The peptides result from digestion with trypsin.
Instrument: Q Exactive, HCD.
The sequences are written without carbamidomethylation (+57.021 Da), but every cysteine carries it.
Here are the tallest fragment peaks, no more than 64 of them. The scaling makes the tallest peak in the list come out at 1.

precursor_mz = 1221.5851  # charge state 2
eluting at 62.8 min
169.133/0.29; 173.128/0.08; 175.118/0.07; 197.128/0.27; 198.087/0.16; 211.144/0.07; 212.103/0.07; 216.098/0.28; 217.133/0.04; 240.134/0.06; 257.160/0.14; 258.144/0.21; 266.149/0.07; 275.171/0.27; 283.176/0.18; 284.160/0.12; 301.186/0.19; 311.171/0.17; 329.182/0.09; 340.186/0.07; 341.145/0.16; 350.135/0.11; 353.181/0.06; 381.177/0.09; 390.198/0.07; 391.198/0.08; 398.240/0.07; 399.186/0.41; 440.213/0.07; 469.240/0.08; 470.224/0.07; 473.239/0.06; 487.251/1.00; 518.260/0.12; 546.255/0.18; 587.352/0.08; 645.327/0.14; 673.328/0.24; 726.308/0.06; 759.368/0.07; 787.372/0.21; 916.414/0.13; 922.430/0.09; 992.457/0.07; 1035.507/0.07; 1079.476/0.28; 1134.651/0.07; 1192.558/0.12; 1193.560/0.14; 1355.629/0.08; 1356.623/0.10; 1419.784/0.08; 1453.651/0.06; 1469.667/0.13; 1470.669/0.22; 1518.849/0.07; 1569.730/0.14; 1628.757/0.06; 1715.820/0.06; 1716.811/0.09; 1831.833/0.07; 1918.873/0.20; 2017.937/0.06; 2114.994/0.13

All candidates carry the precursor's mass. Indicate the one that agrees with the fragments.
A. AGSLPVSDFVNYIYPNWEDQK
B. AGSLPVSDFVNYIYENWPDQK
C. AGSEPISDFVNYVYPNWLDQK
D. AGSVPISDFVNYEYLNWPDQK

Answer: B (AGSLPVSDFVNYIYENWPDQK).

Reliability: 99%
Peak assignments: y4 = 487.251, int. PVSD = 399.186, int. PV-CO = 169.133, b3 = 216.098, y8 = 1079.476, y2 = 275.171, int. PV = 197.128, y5 = 673.328, y11 M+1 = 1470.669, y2-NH3 = 258.144, y6 = 787.372, a4 = 301.186, int. PVSDF = 546.255, b4-H2O = 311.171, int. PDQ = 341.145, b3-H2O = 198.087, y9 M+1 = 1193.560, y2-H2O = 257.160, int. PVSDFV = 645.327, y7 = 916.414, y11 = 1469.667, int. PVS = 284.160, y9 = 1192.558, int. SDF = 350.135, y10 M+1 = 1356.623, b4 = 329.182, y4-H2O = 469.240, int. NYI = 391.198, y10 = 1355.629, int. LP = 211.144, y3 = 390.198, y4-NH3 = 470.224, int. PVS-H2O = 266.149